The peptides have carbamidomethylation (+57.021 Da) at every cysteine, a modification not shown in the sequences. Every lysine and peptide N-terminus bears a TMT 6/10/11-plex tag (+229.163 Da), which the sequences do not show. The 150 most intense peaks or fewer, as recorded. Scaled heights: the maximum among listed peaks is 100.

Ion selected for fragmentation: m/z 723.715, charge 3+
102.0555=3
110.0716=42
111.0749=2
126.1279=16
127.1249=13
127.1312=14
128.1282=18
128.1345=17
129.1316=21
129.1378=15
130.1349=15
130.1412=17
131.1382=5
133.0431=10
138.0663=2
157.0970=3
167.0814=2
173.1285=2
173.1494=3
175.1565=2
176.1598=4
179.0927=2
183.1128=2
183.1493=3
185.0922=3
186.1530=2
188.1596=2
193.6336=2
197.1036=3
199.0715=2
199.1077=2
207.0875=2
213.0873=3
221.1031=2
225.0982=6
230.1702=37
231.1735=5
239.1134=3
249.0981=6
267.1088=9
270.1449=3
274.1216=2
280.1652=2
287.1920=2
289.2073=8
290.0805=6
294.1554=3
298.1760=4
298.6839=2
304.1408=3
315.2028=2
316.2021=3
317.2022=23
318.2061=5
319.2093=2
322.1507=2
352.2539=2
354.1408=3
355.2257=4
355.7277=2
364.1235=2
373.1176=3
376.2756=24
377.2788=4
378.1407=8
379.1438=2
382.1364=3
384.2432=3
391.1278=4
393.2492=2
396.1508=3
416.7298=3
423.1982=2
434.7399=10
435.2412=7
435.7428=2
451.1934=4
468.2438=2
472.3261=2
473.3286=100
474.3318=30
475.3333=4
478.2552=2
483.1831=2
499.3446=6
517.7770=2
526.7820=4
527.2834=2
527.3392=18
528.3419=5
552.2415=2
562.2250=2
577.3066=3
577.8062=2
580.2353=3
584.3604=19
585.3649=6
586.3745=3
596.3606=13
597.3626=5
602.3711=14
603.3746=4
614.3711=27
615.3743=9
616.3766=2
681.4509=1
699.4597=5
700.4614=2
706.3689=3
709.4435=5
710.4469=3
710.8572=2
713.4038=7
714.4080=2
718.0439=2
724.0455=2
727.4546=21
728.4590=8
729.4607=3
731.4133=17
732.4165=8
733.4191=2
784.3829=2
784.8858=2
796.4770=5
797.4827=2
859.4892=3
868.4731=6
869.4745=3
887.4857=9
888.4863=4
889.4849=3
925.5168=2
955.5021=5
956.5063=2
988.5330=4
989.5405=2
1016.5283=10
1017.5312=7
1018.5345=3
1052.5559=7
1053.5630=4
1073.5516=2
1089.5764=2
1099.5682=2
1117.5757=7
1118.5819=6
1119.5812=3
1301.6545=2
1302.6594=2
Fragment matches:
| m/z | ion |
|---|---|
| 376.28 | y1 |
| 473.33 | y2 |
| 602.37 | y3 |
| 731.41 | y4 |
| 868.47 | y5 |
| 434.74 | y5^2 |
| 955.50 | y6 |
| 478.26 | y6^2 |
| 1052.56 | y7 |
| 526.78 | y7^2 |
| 577.31 | y8^2 |
| 317.20 | b1 |
| 527.34 | b3 |
| 614.37 | b4 |
| 727.45 | b5 |
| 887.49 | b6 |
| 1016.53 | b7 |
| 1117.58 | b8 |
| 1301.65 | b10 |
| 784.38 | b12^2 |
| 584.36 | y3-18 |
| 713.40 | y4-18 |
| 517.78 | y7-18^2 |
| 596.36 | b4-18 |
| 709.44 | b5-18 |
| 1099.57 | b8-18 |
| 710.86 | b11-18^2 |
| 289.21 | a1 |
| 499.34 | a3 |
| 586.37 | a4 |
| 699.46 | a5 |
| 859.49 | a6 |
| 988.53 | a7 |
| 1089.58 | a8 |
| 718.04 | precursor-17^3 |
| 157.10 | int PS-28 |
| 167.08 | int PS-18 |
| 185.09 | int PS |
| 197.10 | int SH-28 |
| 199.11 | int TP |
| 207.09 | int SH-18 |
| 225.10 | int SH |
| 239.11 | int HE-28 |
| 249.10 | int HE-18 |
| 267.11 | int HE |
| 274.12 | int LC |
| 280.17 | int PIS-18 |
| 290.08 | int CE |
| 298.18 | int PIS |
| 304.14 | int PSH-18 |
| 322.15 | int PSH |
| 354.14 | int SHE |
| 373.12 | int CET-18 |
| 378.14 | int HEE-18 |
| 391.13 | int CET |
| 396.15 | int HEE |
| 423.20 | int TPSH |
| 451.19 | int PSHE |
| 483.18 | int SHEE |
| 580.24 | int PSHEE |
| 102.06 | E immonium |
| 110.07 | H immonium |
| 133.04 | C(cam) immonium |
| 230.17 | cleaved tag |
| 126.13 | reporter |
| 127.12 | reporter |
| 127.13 | reporter |
| 128.13 | reporter |
| 128.13 | reporter |
| 129.13 | reporter |
| 129.14 | reporter |
| 130.13 | reporter |
| 130.14 | reporter |
| 131.14 | reporter |
| 111.07 | H immonium M+1 |
| 231.17 | cleaved tag M+1 |
| 318.21 | b1 M+1 |
| 319.21 | b1 M+2 |
| 377.28 | y1 M+1 |
| 379.14 | int HEE-18 M+1 |
| 435.24 | y5^2 M+1 |
| 435.74 | y5^2 M+2 |
| 474.33 | y2 M+1 |
| 475.33 | y2 M+2 |
| 527.28 | y7^2 M+1 |
| 528.34 | b3 M+1 |
| 577.81 | y8^2 M+1 |
| 585.36 | y3-18 M+1 |
| 597.36 | b4-18 M+1 |
| 603.37 | y3 M+1 |
| 615.37 | b4 M+1 |
| 616.38 | b4 M+2 |
| 700.46 | a5 M+1 |
| 710.45 | b5-18 M+1 |
| 714.41 | y4-18 M+1 |
| 728.46 | b5 M+1 |
| 729.46 | b5 M+2 |
| 732.42 | y4 M+1 |
| 733.42 | y4 M+2 |
| 784.89 | b12^2 M+1 |
| 869.47 | y5 M+1 |
| 888.49 | b6 M+1 |
| 889.48 | b6 M+2 |
| 956.51 | y6 M+1 |
| 989.54 | a7 M+1 |
| 1017.53 | b7 M+1 |
| 1018.53 | b7 M+2 |
| 1053.56 | y7 M+1 |
| 1118.58 | b8 M+1 |
| 1119.58 | b8 M+2 |
| 1302.66 | b10 M+1 |
Rank 1: SPISLCETPSHEEPK
Estimated confidence: 0.99
Calculated monoisotopic mass: 2168.1189 Da
Matched intensity: 91%
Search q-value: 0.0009
Protein: Palladin (Palld, Q9ET54)
Protein positions: 71-85
Residues whose order the peaks leave open: P2-I3

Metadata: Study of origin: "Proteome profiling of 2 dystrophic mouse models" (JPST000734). Source species: Mus musculus. Recorded for this sample: strain: C57BL/6 background; material: tibialis anterior muscle; health: mixed: healthy and Duchenne muscular dystrophy models; multiplexed genotypes: wild type, mdx, mdx52 (3 mice each); fraction: IEF fraction 68. The sample was digested using trypsin. Instrument = Q Exactive; fragmentation = HCD.